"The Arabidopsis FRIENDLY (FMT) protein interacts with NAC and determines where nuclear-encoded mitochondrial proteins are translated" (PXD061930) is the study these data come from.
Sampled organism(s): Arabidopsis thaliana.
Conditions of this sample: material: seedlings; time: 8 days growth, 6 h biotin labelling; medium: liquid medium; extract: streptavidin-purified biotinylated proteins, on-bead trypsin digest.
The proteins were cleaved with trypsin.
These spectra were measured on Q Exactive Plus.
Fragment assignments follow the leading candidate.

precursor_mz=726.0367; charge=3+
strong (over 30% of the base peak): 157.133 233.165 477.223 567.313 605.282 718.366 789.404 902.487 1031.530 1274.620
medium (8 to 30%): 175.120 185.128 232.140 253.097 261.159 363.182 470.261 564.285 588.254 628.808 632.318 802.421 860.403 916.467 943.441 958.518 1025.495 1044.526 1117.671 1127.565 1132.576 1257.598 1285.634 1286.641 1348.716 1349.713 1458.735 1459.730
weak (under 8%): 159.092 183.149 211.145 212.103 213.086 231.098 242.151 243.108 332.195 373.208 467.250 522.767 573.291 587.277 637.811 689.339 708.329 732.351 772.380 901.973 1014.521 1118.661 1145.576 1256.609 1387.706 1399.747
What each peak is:
| m/z | ion |
|---|---|
| 175.120 | y1 +R |
| 232.140 | y2 +G |
| 363.182 | y3 +M |
| 477.223 | y4 +N |
| 605.282 | y5 +Q |
| 718.366 | y6 +L |
| 789.404 | y7 +A |
| 902.487 | y8 +L |
| 1031.530 | y9 +E |
| 1132.576 | y10 +T |
| 185.128 | b2 +AL |
| 332.195 | b3 +F |
| 632.318 | b5 +YH |
| 689.339 | b6 +G |
| 802.421 | b7 +L |
| 916.467 | b8 +N |
| 1044.526 | b9 +Q |
| 522.767 | b9++ |
| 1145.576 | b10 +T |
| 573.291 | b10++ |
| 1274.620 | b11 +E |
| 637.811 | b11++ |
| 1387.706 | b12 +L |
| 1458.735 | b13 +A |
| 588.254 | y5-NH3 |
| 772.380 | y7-NH3 |
| 1127.565 | b10-H2O |
| 564.285 | b10-H2O++ |
| 1256.609 | b11-H2O |
| 1257.598 | b11-NH3 |
| 628.808 | b11-H2O++ |
| 157.133 | a2 |
| 213.086 | int. TE-H2O |
| 231.098 | int. TE |
| 233.165 | int. LF-CO |
| 242.151 | int. LQ |
| 243.108 | int. NQ |
| 261.159 | int. LF |
| 1459.730 | b13 M+1 |
Possible peptides:
  ALFYHGLNQTELALQNMGR - secure
Modifications: none | Theoretical neutral mass: 2175.0895 Da | Intensity explained: 75% | Backbone bonds with an ion: 16 of 18 | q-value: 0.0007 | Observed mass: 2175.088 Da | Specificity: one end was not made by the enzyme | Stretches of unproven order: A1-L2, Y4-H5